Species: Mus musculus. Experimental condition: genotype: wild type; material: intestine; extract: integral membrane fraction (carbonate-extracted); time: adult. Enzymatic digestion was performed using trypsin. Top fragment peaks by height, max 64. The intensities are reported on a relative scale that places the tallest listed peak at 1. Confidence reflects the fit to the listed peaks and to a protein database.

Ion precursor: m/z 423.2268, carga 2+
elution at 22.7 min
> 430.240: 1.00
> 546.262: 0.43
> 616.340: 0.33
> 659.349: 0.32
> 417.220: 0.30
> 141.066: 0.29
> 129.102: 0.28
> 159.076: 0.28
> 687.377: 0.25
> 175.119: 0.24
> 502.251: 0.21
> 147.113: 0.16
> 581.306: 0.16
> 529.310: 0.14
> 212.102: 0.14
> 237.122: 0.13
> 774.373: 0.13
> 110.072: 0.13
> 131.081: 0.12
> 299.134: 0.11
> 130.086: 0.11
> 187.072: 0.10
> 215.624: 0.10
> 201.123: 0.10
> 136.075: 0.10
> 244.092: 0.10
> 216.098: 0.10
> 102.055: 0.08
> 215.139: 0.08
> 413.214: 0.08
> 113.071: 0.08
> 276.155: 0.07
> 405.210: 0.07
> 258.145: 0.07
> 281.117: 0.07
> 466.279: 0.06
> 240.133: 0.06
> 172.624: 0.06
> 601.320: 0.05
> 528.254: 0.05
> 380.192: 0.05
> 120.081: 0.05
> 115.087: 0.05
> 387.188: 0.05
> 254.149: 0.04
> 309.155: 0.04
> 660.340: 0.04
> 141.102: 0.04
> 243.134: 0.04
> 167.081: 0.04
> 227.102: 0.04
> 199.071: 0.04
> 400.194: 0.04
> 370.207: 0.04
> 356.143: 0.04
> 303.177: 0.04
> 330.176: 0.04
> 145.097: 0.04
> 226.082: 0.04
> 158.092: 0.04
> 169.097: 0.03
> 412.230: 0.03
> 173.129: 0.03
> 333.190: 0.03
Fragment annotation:
- y1 +R, 175.119
- y3 +AS, 333.190
- y4 +P, 430.240
- y4++, 215.624
- y5 +V, 529.310
- y6 +S, 616.340
- y7 +A, 687.377
- b2 +GT, 159.076
- y1-NH3, 158.092
- y4-H2O, 412.230
- y4-NH3, 413.214
- b2-H2O, 141.066
- b3-H2O, 212.102
- b4-H2O, 299.134
- a2, 131.081
- internal-PA-CO, 141.102
- internal-PA, 169.097
- internal-ASV-H2O, 240.133
- internal-ASV, 258.145
Peptide call: GTASVPASR, 99%
PTMs: none; Molecular formula: C34H60N12O13; Calculated monoisotopic mass: 844.4403 Da; Precursor error: -1.5 ppm; Matched intensity: 44%; Source protein: Tyrosine-protein kinase STYK1 (Styk1, Q6J9G1); Organism: Mus musculus; Neutral mass: 844.439 Da; Order not shown by the fragments: G1-T2, A7-S8